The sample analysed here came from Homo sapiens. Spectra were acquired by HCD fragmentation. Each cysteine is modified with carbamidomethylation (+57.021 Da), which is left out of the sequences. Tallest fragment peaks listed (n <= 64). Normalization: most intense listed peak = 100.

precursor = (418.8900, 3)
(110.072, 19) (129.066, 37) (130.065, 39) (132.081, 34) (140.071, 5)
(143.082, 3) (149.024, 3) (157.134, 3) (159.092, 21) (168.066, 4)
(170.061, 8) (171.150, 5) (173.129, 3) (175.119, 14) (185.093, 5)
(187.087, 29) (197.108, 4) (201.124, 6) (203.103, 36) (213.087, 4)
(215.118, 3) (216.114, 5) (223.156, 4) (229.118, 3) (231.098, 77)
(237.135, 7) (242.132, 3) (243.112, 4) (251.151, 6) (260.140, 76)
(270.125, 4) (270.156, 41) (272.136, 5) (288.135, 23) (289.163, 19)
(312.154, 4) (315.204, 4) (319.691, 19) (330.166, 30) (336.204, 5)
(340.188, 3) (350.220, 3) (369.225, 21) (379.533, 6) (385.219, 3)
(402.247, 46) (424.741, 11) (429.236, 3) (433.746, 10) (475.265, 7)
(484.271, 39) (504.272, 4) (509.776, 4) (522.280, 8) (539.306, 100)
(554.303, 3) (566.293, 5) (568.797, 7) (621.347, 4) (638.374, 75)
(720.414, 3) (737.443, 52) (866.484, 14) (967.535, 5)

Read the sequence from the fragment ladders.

The precursor at m/z 418.8900 with charge 3+ has a neutral mass of 1253.648 Da.

Take water plus a proton (19.018) as the start and read the y series from the C-terminus:
y1 175.119: +156.101 = R
y2 289.163: +114.044 = N
y3 402.247: +113.084 = L/I
y4 539.306: +137.059 = H
y5 638.374: +99.068 = V
y6 737.443: +99.069 = V
y7 866.484: +129.041 = E
y8 967.535: +101.051 = T
Gap between the last y ion and the whole peptide (MH+): 287.12 = a gap, perhaps T + W

Reading, N- to C-terminus: [gap 287.12]TEVVHLNR (unresolved stretches are given as masses). L is written for L/I.

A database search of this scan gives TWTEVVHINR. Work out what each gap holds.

287.12 = TW (calculated 287.127)
Total: 1253.652 Da calculated, 1253.648 Da from the precursor.

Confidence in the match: very likely
Peak assignments: {"y4": 539.306, "internal TE": 231.098, "a2": 260.140, "y5": 638.374, "y6": 737.443, "y3": 402.247, "y4 2+": 270.156, "y8 2+": 484.271, "internal TE-CO": 203.103, "internal TEV": 330.166, "b2": 288.135, "imm(W)": 159.092, "y6 2+": 369.225, "y5 2+": 319.691, "imm(H)": 110.072, "y2": 289.163, "y1": 175.119, "y7": 866.484, "y7-H2O 2+": 424.741, "y7 2+": 433.746, "y4-NH3": 522.280, "internal VH": 237.135, "y8-H2O 2+": 475.265, "y9-NH3 2+": 568.797, "internal EV-CO": 201.124, "internal HI": 251.151, "y2-NH3": 272.136, "y8": 967.535, "internal VVH": 336.204, "internal HI-CO": 223.156, "b2-H2O": 270.125, "internal TE-H2O": 213.087, "y5-NH3": 621.347, "internal TEV-H2O": 312.154, "y3-NH3": 385.219, "internal EV": 229.118, "internal VHI": 350.220, "y6-NH3": 720.414, "internal TEVV": 429.236}